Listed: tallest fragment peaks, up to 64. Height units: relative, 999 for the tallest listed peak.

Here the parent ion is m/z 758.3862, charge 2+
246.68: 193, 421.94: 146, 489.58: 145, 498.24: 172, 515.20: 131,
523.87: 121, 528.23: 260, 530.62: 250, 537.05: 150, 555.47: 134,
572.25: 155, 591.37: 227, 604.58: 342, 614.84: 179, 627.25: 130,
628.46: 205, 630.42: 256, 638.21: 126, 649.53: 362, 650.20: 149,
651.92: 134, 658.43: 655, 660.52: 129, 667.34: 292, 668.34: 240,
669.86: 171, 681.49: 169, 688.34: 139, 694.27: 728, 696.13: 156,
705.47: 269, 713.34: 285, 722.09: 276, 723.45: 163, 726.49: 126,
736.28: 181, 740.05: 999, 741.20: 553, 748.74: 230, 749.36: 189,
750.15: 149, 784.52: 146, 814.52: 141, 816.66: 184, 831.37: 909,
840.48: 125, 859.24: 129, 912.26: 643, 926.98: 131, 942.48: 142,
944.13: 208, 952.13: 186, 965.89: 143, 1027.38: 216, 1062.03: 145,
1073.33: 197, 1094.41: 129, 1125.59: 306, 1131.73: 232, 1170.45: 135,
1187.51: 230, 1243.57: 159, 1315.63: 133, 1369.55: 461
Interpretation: SIQNEINIDDVQK, 99%
Calculated mass: 1514.7577 Da
Precursor error: +0.1 ppm
Matched intensity: 27%
Backbone bonds with an ion: 8 of 12
Source protein: Os02g0596500 protein (Os02g0596500, A0A0P0VL75)
Location: 116-128
Residues the ladder does not order: S1-I2, N7-I8, D10-Q12
Marked peaks:
246.68: 193 none, 421.94: 146 none, 489.58: 145 none, 498.24: 172 none, 515.20: 131 none,
523.87: 121 none, 528.23: 260 none, 530.62: 250 none, 537.05: 150 none, 555.47: 134 none,
572.25: 155 b(5), 591.37: 227 none, 604.58: 342 none, 614.84: 179 none, 627.25: 130 none,
628.46: 205 none, 630.42: 256 none, 638.21: 126 none, 649.53: 362 none, 650.20: 149 none,
651.92: 134 none, 658.43: 655 y(11)++, 660.52: 129 none, 667.34: 292 b(6)-H2O, 668.34: 240 none,
669.86: 171 none, 681.49: 169 none, 688.34: 139 none, 694.27: 728 none, 696.13: 156 none,
705.47: 269 none, 713.34: 285 none, 722.09: 276 none, 723.45: 163 none, 726.49: 126 none,
736.28: 181 none, 740.05: 999 none, 741.20: 553 none, 748.74: 230 none, 749.36: 189 precursor-H2O++,
750.15: 149 none, 784.52: 146 none, 814.52: 141 none, 816.66: 184 none, 831.37: 909 y(7),
840.48: 125 none, 859.24: 129 none, 912.26: 643 b(8), 926.98: 131 none, 942.48: 142 none,
944.13: 208 none, 952.13: 186 none, 965.89: 143 none, 1027.38: 216 b(9), 1062.03: 145 none,
1073.33: 197 y(9), 1094.41: 129 none, 1125.59: 306 none, 1131.73: 232 none, 1170.45: 135 y(10)-NH3,
1187.51: 230 y(10), 1243.57: 159 none, 1315.63: 133 y(11), 1369.55: 461 b(12)

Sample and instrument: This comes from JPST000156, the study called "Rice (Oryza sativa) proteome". Taxonomy: Oryza sativa. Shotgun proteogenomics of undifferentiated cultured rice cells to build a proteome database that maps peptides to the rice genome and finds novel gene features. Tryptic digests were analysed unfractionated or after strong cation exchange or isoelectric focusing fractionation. Experimental condition: material: undifferentiated cultured cells; extract: tryptic digest; fraction: SCX fraction 1. Digestion enzyme: trypsin. The measurements were made on LTQ Orbitrap. The fragment scans are low resolution (about ±0.5 m/z).